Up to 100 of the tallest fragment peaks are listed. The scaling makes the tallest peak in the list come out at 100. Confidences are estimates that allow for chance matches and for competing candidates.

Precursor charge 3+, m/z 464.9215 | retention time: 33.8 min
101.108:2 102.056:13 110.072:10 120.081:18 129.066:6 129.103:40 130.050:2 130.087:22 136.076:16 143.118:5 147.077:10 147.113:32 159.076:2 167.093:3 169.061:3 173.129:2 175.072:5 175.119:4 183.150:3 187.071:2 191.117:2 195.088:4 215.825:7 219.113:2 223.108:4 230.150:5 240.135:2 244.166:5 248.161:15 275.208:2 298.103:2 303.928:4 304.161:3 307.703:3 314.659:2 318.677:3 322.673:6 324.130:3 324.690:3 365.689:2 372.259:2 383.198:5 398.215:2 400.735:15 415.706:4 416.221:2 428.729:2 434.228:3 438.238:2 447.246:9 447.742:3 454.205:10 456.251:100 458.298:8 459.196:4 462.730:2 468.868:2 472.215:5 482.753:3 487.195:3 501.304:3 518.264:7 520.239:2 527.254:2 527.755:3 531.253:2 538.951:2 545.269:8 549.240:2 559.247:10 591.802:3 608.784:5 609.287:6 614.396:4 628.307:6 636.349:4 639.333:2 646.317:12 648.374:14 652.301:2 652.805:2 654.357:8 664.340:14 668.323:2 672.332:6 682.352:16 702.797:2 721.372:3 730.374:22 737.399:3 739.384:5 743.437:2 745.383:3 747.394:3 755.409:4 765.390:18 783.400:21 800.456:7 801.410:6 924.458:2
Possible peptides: {"TTWKEVSKASQK": 0.80}
Fragment annotation:
147.113  y_1
648.374  y_6
324.690  y_6^2
646.317  b_5
745.383  b_6
129.103  y_1-18
130.087  y_1-17
416.221  y_4-17
628.307  b_5-18
314.659  b_5-18^2
101.108  K immonium
102.056  E immonium

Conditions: The specimen is from Mus musculus. Experimental condition: genotype: wild type; health: healthy. The proteins underwent trypsin digestion. Run on Q Exactive HF-X, fragmented with HCD.